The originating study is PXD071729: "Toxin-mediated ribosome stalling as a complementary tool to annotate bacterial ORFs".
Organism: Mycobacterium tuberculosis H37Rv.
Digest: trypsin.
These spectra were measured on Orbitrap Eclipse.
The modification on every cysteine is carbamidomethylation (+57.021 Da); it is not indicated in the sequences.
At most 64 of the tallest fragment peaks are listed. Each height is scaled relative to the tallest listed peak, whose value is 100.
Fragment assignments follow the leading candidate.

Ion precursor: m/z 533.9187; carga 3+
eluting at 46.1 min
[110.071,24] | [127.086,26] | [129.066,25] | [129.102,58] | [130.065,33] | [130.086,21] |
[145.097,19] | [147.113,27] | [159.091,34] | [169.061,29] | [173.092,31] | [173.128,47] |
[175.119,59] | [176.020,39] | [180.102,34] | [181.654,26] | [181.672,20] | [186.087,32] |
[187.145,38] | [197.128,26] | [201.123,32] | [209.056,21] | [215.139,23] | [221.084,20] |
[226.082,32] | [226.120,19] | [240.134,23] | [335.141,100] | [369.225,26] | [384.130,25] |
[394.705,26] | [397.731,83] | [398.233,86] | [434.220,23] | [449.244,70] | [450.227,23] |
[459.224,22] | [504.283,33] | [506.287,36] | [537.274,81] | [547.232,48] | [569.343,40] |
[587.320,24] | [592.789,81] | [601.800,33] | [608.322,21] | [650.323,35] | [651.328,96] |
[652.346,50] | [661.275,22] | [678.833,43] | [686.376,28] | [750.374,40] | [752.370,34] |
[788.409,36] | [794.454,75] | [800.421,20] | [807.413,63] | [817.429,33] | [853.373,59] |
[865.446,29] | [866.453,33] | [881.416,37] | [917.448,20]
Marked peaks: 110.071 = immonium H | 129.102 = y1-H2O | 130.086 = y1-NH3 | 147.113 = y1 | 226.082 = b2-H2O | 394.705 = y6²⁺ | 450.227 = y7-H2O²⁺ | 459.224 = y7²⁺ | 504.283 = y4 | 537.274 = y9²⁺ | 592.789 = y10-H2O²⁺ | 601.800 = y10²⁺ | 650.323 = y11²⁺ | 678.833 = y12²⁺ | 788.409 = y6 | 917.448 = y7
Peptide call: ENGPEGVEHFTQQK - 99%
Mods: none; Calculated mass: 1598.7325 Da; Mass error: +1.1 ppm; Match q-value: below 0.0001; Protein match: Probable aldehyde dehydrogenase (Rv0223c, I6X8S7); Protein's organism: Mycobacterium tuberculosis; Precursor neutral mass: 1598.734 Da; Residues whose order the peaks leave open: E1-N2, G6-V7, H9-F10, T11-Q13